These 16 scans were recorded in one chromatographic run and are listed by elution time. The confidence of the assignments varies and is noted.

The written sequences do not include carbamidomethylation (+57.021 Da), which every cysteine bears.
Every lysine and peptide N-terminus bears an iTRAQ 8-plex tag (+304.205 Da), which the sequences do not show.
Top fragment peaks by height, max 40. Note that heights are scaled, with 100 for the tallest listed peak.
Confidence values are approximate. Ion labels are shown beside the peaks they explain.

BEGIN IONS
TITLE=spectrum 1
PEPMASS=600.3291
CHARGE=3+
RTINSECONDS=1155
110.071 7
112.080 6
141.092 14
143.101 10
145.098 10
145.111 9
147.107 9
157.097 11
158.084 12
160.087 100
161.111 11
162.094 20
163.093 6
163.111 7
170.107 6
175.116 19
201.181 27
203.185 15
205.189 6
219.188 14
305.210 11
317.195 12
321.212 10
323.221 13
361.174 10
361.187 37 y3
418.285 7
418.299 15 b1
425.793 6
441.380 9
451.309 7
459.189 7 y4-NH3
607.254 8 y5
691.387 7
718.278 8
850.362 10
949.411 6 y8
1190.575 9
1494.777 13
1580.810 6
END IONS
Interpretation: LKVNEMDGER
Chance of being right: 0.90

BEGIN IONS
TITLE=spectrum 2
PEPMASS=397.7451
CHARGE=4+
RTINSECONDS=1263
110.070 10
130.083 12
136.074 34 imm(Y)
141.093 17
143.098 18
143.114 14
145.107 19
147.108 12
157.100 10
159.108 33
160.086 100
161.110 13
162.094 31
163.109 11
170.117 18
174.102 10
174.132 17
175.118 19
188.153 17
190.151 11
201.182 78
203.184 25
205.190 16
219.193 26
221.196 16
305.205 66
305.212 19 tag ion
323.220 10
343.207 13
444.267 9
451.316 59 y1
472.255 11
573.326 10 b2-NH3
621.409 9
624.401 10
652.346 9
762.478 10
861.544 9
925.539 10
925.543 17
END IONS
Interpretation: REISYAIK
Chance of being right: 0.60

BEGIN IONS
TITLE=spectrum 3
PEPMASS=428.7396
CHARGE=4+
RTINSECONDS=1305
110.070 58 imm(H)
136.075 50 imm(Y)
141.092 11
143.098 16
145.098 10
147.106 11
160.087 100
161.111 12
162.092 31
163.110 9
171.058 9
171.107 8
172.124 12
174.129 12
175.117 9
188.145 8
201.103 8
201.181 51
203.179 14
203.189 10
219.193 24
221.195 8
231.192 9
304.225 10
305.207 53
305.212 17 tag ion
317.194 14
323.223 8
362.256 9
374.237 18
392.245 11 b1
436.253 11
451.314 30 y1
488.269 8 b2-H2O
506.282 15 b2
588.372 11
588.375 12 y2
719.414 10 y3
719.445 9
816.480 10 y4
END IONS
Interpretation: SNYNLPMHK
Chance of being right: 0.99

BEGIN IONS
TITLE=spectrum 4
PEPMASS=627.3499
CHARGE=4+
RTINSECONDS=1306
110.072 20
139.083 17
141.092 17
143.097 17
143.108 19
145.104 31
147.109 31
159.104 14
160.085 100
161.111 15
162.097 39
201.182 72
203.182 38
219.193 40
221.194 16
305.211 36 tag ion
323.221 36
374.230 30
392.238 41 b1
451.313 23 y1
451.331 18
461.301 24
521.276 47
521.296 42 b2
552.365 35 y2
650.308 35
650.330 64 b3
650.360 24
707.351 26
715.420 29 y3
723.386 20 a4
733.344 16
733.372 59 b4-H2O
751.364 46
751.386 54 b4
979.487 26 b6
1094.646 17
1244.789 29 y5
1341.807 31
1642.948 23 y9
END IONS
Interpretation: SEETLDEGPPKYTK
Chance of being right: 0.99

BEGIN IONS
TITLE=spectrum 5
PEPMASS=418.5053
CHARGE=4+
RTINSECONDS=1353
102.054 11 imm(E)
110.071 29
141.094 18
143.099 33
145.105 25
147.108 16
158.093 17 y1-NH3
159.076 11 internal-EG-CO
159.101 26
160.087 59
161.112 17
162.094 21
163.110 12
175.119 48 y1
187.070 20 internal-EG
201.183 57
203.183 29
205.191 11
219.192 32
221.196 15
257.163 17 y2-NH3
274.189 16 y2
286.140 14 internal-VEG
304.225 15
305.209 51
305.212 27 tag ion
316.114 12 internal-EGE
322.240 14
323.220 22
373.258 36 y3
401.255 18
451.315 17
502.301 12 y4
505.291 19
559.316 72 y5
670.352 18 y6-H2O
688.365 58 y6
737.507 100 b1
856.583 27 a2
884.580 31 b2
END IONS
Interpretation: KFVEGEVVR
Chance of being right: 0.99

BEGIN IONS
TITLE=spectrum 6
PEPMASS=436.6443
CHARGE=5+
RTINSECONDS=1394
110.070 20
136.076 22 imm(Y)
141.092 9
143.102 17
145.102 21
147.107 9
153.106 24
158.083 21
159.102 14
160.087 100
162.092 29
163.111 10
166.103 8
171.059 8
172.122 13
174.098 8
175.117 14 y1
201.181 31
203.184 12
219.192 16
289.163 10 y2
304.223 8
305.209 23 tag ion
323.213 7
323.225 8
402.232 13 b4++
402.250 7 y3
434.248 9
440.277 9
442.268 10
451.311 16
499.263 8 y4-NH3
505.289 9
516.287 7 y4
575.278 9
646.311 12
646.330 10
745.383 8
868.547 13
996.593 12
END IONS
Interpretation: RNLDIERPTYTNLNR
Chance of being right: 0.90

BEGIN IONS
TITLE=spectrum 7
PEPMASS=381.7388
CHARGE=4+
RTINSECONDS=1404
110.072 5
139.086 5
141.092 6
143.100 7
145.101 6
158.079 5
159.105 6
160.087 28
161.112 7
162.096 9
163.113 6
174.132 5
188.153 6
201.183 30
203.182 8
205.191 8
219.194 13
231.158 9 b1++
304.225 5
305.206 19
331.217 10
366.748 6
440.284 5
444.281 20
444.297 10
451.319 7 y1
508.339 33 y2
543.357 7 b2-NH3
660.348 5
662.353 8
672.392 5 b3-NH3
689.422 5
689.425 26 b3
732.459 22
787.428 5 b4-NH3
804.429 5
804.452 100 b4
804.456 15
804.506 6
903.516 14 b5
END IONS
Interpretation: RVEDVLGK
Chance of being right: 0.99

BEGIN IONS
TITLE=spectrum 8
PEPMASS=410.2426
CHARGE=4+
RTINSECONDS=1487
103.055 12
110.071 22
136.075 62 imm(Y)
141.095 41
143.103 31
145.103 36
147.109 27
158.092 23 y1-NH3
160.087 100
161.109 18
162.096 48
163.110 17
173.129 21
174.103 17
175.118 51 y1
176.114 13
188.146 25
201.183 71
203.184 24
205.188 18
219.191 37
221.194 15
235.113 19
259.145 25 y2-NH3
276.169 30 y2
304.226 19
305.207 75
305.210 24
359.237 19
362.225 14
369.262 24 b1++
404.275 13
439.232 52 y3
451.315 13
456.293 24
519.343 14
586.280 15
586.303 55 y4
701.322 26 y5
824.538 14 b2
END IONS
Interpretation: KSLDFYTR
Chance of being right: 0.99

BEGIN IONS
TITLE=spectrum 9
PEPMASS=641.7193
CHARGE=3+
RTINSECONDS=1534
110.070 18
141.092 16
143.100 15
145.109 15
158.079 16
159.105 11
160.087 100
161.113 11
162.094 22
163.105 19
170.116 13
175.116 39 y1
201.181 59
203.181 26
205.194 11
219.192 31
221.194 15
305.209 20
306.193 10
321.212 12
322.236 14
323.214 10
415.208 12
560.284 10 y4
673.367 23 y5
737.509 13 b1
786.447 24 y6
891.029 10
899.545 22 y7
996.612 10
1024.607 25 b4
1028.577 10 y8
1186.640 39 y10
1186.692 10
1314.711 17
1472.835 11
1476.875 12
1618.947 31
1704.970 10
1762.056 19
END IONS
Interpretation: KGTELLLQQER
Chance of being right: 0.99

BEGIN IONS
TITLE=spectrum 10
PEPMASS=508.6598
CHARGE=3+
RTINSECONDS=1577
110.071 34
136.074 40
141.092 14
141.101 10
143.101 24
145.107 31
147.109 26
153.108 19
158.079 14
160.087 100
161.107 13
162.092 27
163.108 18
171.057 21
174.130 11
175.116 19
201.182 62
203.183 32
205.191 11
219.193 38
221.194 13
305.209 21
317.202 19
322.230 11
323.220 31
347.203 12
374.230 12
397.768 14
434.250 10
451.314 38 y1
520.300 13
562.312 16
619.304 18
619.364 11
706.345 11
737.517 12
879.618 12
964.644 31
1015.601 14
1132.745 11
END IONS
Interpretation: RSLALDLK
Chance of being right: 0.50
Other contenders: SLALDLKR (0.10)
Different peptides fit this precursor.

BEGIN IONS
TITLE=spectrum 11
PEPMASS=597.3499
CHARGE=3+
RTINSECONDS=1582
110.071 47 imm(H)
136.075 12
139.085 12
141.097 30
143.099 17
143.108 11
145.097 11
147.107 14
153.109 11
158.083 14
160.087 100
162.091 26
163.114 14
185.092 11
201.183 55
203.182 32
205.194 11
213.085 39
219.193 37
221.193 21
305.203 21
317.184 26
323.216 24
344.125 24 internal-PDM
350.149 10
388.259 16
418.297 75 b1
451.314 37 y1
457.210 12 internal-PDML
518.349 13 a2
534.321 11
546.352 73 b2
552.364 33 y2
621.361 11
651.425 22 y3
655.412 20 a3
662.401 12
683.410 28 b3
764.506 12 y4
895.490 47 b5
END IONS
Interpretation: LQHPDMLVTK
Chance of being right: 0.99

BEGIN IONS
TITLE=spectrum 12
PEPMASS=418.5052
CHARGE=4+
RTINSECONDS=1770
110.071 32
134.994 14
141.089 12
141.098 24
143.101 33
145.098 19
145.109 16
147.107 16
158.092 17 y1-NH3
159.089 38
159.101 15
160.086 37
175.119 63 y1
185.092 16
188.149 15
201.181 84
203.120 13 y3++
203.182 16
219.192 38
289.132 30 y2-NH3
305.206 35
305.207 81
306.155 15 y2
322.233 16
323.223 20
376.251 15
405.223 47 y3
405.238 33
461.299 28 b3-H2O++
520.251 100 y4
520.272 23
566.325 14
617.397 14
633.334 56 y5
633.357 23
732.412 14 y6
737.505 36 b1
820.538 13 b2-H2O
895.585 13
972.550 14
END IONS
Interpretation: KTTVLDVMR
Chance of being right: 0.99

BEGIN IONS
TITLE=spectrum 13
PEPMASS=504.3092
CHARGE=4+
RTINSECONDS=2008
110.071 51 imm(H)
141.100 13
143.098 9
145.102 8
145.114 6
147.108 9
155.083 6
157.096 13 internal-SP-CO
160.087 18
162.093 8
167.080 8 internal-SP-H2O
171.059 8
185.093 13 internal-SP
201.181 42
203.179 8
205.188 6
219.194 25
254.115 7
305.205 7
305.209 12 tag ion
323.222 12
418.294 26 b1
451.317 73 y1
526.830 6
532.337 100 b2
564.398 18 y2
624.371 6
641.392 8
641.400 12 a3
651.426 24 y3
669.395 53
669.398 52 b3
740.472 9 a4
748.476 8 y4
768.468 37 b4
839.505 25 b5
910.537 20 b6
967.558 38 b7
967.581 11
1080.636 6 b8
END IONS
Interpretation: LNHVAAGLVSPSLK
Chance of being right: 0.99

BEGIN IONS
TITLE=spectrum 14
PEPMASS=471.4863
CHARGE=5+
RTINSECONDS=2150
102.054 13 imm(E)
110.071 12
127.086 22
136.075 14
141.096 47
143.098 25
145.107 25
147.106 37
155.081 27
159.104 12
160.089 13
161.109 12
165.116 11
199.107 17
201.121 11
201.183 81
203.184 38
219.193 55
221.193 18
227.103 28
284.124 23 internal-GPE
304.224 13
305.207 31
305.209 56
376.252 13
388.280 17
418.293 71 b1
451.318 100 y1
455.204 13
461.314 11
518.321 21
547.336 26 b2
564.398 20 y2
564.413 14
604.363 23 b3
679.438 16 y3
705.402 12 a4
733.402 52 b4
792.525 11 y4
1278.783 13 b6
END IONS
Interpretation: IEGELKGPELDLK
Chance of being right: 0.99

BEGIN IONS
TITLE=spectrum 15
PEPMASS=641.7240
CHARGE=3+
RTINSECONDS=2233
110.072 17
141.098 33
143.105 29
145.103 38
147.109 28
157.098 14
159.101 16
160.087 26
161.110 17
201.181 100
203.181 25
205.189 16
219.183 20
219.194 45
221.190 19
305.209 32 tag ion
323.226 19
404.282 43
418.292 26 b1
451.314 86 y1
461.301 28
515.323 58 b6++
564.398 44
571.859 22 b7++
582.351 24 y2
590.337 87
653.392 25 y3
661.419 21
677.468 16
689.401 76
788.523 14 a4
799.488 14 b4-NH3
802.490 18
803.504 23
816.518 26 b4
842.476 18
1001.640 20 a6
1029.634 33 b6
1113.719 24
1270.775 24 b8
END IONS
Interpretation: LRLEVNLQAMK
Chance of being right: 0.99

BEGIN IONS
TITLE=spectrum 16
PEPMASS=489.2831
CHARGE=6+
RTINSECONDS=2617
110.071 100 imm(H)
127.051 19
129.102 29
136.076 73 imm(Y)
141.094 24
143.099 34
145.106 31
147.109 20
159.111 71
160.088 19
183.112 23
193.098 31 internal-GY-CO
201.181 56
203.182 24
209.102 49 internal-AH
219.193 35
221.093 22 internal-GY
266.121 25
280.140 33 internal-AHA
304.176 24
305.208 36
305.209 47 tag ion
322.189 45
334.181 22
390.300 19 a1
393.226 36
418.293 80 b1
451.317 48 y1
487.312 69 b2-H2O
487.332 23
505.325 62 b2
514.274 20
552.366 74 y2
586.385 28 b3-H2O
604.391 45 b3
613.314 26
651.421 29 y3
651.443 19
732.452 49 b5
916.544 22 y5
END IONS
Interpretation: ISVAGVTSGNVGYLAHAIHQVTK
Chance of being right: 0.90

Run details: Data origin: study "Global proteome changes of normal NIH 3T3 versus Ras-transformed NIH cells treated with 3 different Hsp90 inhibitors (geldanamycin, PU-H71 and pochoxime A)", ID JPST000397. The sample was prepared from Mus musculus. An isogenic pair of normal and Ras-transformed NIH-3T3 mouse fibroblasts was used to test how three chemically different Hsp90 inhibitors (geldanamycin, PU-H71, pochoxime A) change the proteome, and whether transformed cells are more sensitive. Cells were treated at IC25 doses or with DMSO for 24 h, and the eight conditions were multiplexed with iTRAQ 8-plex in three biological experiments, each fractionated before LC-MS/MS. The sample: material: cultured fibroblast cells; time: 24 h treatment; medium: DMEM with 10% fetal bovine serum; mixed in run: normal NIH-3T3 and Ras-transformed NIH-3T3 cells treated with vehicle (DMSO), geldanamycin, PU-H71 or pochoxime A. Cleavage enzyme: trypsin. The instrument was TripleTOF 5600.